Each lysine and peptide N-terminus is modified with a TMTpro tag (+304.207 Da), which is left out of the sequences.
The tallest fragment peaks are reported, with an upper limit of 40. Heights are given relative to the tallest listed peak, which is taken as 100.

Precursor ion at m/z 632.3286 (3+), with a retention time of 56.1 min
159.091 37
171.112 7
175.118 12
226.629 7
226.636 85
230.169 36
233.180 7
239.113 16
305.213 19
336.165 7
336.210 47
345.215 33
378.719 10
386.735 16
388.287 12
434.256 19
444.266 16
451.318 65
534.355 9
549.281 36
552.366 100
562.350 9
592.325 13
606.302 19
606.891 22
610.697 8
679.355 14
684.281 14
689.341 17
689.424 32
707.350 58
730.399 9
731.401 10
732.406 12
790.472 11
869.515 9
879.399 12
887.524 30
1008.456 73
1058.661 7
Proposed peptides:
#1 EDGTWDPTHTK (99%)
Modified residues: only the fixed ones; Elemental formula: C71[13C]14H129N17[15N]4O27; Calculated mass: 1893.9718 Da; Mass error: -4.1 ppm; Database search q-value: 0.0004; Protein: Transforming, acidic coiled-coil containing protein 2 (Tacc2, E9Q8T1); Precursor neutral mass: 1893.964 Da; Stretches of unproven order: W5-D6
Interpreted peaks: immonium W 159.09 | int. TH 239.11 | cleaved tag 305.21 | int. PTH 336.17 | y3-H2O++ 336.21 | y3++ 345.22 | y4-H2O++ 386.74 | b1 434.26 | y5++ 444.27 | y1 451.32 | y2-H2O 534.36 | b2 549.28 | y2 552.37 | b3 606.30 | a4 679.36 | b4-H2O 689.34 | y3 689.42 | b4 707.35 | y4 790.47 | y5-H2O 869.52 | y5 887.52 | b6 1008.46

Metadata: Organism of origin: Mus musculus. Experimental condition: run type: fraction series; material: soleus muscle; fraction: 54. The digesting enzyme was trypsin. The fragmentation method was HCD, and the measurements were made on Orbitrap Exploris 480.